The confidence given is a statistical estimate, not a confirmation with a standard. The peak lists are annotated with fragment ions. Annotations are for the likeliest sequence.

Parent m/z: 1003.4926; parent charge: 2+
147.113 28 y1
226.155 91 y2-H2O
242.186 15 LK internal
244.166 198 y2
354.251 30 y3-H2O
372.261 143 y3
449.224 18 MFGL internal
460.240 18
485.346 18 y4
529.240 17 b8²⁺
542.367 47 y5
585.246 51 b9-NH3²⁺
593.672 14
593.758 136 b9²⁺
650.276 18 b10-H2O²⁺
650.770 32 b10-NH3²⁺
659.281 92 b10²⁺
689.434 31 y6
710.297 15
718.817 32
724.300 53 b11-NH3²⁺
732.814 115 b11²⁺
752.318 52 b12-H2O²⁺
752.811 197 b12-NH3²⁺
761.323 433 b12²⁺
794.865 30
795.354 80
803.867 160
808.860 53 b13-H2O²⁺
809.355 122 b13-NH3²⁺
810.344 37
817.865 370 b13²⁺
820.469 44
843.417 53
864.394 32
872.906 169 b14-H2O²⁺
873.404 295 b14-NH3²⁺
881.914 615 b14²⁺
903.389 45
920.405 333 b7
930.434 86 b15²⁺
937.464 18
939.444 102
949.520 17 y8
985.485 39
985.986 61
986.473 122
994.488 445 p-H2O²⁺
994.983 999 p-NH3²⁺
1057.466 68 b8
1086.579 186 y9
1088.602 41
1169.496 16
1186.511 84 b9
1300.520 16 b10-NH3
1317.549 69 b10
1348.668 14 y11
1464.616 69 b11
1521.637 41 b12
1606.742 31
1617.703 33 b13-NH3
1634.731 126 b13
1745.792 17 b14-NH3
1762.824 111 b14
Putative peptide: QMNQRFDHEMFGLKPK (confidence 99%)
Mods: none
Molecular formula: C88H136N26O24S2
Precursor error: +2.2 ppm
Intensity explained: 86%
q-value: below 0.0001
Residues the ladder does not order: Q1-R5, F6-D7

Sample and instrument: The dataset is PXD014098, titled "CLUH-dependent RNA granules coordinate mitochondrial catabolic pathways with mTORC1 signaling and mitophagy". The analysed material came from Mus musculus. Recorded for this sample: material: primary hepatocytes; genotype: liver-specific Cluh knockout. The digest was prepared with trypsin. Mass spectrometer: Q Exactive. Fragmentation method: HCD.